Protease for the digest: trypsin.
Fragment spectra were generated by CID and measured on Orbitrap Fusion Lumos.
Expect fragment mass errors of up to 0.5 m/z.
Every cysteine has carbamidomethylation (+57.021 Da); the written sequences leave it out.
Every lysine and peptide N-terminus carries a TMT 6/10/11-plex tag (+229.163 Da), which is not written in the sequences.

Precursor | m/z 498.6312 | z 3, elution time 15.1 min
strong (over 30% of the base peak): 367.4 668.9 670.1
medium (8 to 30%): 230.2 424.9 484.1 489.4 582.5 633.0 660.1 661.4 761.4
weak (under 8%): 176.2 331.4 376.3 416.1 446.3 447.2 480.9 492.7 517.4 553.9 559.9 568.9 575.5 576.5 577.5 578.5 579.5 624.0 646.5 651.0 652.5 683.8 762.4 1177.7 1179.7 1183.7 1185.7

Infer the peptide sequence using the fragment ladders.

For precursor m/z 498.6312 and charge 3+: neutral mass 1492.872 Da.

b ladder as read from the N-terminus, with a proton (1.007) as the base:
b1 331.4: +330.4 = T with the terminal +229.16
b? 517.4: +186.0 = a gap consistent with W, or A + D, or E + G, or S + V
b? 646.5: +129.1 = E
b? 761.4: +114.9 = D
The whole peptide (MH+ - H2O) lies 714.5 above the last b ion, matching possibly K(+229.16) + K(+229.16)

These steps get as far as T[gap 186.0]ED[gap 714.5], leaving the gaps open.

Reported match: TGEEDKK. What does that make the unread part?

GE weighs 186.064, for the gap of 186.0.
K[+229.1629]K[+229.1629] weighs 714.516, for the gap of 714.5.
Whole peptide: calculated 1492.871 Da, measured 1492.872.

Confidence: secure, 99%
Assigned peaks: [(331.4, "b1"), (367.4, "y2^2+"), (376.3, "y1"), (424.9, "y3^2+"), (489.4, "y4^2+ or a3"), (492.7, "precursor-H2O^3+"), (517.4, "b3"), (559.9, "b6^2+"), (582.5, "y6^2+"), (646.5, "b4"), (761.4, "b5"), (762.4, "b5 isotope")]